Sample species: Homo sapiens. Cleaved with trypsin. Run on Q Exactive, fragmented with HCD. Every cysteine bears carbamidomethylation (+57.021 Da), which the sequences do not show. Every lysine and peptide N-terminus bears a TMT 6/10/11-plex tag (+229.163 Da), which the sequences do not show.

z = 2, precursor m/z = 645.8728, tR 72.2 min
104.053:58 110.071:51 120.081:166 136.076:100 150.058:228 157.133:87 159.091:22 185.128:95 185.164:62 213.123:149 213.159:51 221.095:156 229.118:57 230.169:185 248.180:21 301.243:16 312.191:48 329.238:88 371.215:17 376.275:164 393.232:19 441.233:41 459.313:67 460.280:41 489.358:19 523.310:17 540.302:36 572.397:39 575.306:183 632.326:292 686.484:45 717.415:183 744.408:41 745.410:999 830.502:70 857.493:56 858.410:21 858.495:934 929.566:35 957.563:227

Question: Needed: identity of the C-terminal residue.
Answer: Methionine (M)

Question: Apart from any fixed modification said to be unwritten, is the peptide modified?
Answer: No, there is none to report.

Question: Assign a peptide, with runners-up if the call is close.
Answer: VMDGLLVIAM
Reliability: 0.99

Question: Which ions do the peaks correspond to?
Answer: b5 = 745.410; b6 = 858.495; b4 = 632.326; y1 = 150.058; b7 = 957.563; intact tag = 230.169; b3 = 575.306; a5 = 717.415; y2 = 221.095; internal IA = 185.128; b1 = 329.238; internal IA-CO = 157.133; a6 = 830.502; internal LV-CO = 185.164; immonium M = 104.053; internal LV = 213.159; b2 = 460.280; a7 = 929.566; a1 = 301.243

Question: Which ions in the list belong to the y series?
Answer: y1 and y2.

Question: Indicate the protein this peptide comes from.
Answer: Exosome complex component RRP45 (EXOSC9, Q06265), residues 216 to 225.